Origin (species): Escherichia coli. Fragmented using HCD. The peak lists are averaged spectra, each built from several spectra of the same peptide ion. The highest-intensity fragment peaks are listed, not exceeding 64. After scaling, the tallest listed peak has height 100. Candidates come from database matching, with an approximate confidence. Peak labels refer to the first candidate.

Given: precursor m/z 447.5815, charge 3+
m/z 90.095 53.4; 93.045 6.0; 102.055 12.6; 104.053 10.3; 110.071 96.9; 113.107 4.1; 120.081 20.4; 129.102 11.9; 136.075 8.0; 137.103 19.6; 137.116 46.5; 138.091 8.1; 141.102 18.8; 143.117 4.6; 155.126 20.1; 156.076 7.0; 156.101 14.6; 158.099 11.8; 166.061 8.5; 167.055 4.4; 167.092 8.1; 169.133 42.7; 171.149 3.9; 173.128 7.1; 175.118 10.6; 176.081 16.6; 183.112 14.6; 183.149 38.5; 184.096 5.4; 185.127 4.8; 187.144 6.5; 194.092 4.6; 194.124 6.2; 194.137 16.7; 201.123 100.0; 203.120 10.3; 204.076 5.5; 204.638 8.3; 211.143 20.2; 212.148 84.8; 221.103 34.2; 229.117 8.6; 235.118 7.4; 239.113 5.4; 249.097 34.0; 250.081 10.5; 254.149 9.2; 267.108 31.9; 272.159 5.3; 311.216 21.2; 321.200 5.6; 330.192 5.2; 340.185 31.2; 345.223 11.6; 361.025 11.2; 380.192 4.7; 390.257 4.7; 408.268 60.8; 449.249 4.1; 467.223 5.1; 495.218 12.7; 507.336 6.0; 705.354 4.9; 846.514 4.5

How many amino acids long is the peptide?
It contains 12 residues.

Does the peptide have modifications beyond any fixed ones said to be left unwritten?
Yes, it has a heavy SILAC label on K12.

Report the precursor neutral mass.
By the relation M = (m/z − 1.00728) × 3, M is 1339.723 Da.

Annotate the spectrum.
{"imm. E": 102.055, "imm. H": 110.071, "y1-H2O": 137.116, "y1": 155.126, "y2-H2O": 194.137, "a2": 201.123, "y4++": 204.638, "y2": 212.148, "b2": 229.117, "internal PVG": 254.149, "y3": 311.216, "internal PIE": 340.185, "internal LEH": 380.192, "y4-H2O": 390.257, "y4": 408.268, "a4": 467.223, "b4": 495.218, "y5": 507.336, "b6": 705.354, "y8": 846.514}

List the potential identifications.
DLEHPIEVPVGK[Label:13C(6)15N(2)] (confidence 0.99)

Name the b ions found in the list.
b2, b4 and b6.